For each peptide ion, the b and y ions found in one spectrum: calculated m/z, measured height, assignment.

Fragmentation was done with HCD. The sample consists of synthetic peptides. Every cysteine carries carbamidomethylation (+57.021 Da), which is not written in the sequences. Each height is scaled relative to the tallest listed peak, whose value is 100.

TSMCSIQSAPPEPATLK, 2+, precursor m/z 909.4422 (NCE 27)
- (1498.76 2) y14
- (1338.73 5) y13
- (1251.69 4) y12
- (1138.61 21) y11
- (1010.55 22) y10
- (966.40 6) b9
- (923.52 14) y9
- (895.36 2) b8
- (852.48 100) y8
- (808.33 2) b7
- (755.43 5) y7
- (680.27 3) b6
- (567.19 2) b5
- (529.33 17) y5
- (480.16 3) b4
- (432.28 1) y4
- (361.24 3) y3
- (260.20 2) y2
- (189.09 2) b2
- (147.11 2) y1

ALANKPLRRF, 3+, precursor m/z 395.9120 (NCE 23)
- (557.85 11) y9++
- (501.30 100) y8++
- (465.79 10) y7++
- (408.76 2) y6++
- (370.21 1) b4
- (344.72 1) y5++
- (322.19 1) y2
- (256.17 1) b3
- (185.13 9) b2
- (166.09 1) y1

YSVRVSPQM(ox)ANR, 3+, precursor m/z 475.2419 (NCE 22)
- (917.48 8) b8
- (732.35 17) y6
- (692.37 48) b6
- (635.29 11) y5
- (630.83 100) y11++
- (605.34 8) b5
- (587.31 66) y10++
- (568.28 1) b10++
- (537.78 12) y9++
- (532.76 18) b9++
- (507.23 54) y4
- (506.27 6) b4
- (459.25 27) b8++
- (410.19 5) y7++
- (395.22 11) b7++
- (366.68 64) y6++
- (360.20 29) y3
- (346.69 19) b6++
- (303.17 1) b5++
- (289.16 5) y2
- (254.12 4) y4++
- (253.64 2) b4++
- (251.10 17) b2
- (175.12 2) y1

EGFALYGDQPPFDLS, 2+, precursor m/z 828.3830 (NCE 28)
- (1437.63 11) b13
- (1322.63 4) y12
- (1322.61 4) b12
- (1251.59 1) y11
- (1138.51 5) y10
- (1078.48 6) b10
- (981.43 42) b9
- (975.44 4) y9
- (853.37 8) b8
- (803.39 2) y7
- (738.35 2) b7
- (681.32 19) b6
- (675.33 100) y6
- (578.28 9) y5
- (518.26 20) b5
- (481.23 2) y4
- (405.18 14) b4
- (334.14 10) b3
- (219.13 17) y2
- (187.07 3) b2
- (106.05 1) y1

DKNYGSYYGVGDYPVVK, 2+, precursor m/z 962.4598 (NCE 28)
- (1777.81 4) b16
- (1680.79 17) y15
- (1678.74 6) b15
- (1566.75 31) y14
- (1482.62 17) b13
- (1403.68 59) y13
- (1346.66 22) y12
- (1319.55 26) b12
- (1259.63 27) y11
- (1204.53 2) b11
- (1147.51 12) b10
- (1096.57 52) y10
- (1048.44 5) b9
- (991.42 17) b8
- (933.50 64) y9
- (904.95 16) y16++
- (889.41 3) b16++
- (876.48 12) y8
- (839.87 2) b15++
- (828.35 12) b7
- (790.34 8) b14++
- (777.41 54) y7
- (741.81 2) b13++
- (720.39 8) y6
- (665.29 9) b6
- (660.28 4) b12++
- (605.37 91) y5
- (578.26 12) b5
- (521.24 24) b4
- (442.30 100) y4
- (358.17 35) b3
- (345.25 6) y3
- (246.18 42) y2
- (244.13 38) b2
- (147.11 21) y1